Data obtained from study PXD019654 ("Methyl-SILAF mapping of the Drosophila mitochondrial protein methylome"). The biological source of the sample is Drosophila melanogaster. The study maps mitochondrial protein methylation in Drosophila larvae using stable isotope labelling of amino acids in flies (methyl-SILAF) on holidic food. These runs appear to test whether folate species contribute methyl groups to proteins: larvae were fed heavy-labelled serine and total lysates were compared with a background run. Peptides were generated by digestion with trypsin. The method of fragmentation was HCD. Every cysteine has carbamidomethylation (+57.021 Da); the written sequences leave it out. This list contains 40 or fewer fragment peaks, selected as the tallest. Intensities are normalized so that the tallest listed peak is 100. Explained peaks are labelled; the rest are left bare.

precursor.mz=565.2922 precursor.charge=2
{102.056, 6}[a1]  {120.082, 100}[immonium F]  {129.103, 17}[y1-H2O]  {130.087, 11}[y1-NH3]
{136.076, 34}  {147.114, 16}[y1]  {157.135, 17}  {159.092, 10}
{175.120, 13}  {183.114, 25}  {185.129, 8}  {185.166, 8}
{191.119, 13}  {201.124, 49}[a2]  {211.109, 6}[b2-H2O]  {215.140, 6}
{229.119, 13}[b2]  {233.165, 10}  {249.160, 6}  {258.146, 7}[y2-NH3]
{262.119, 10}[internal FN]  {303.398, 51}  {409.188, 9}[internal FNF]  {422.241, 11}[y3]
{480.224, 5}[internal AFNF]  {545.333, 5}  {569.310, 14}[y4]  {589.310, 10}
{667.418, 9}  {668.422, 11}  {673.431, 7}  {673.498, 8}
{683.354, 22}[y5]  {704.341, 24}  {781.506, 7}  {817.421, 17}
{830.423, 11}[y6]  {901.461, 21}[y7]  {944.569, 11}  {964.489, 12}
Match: EVAFNFFQK (99%)
Calculated mass: 1128.5604 Da
Precursor error: +8.4 ppm
Matched intensity: 51%
Cleavages seen: 6 of 8
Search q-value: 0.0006
From protein: Isovaleryl-CoA dehydrogenase, mitochondrial (Ivd, Q9VSL9)
Taxon: Drosophila melanogaster
Precursor neutral mass: 1128.570 Da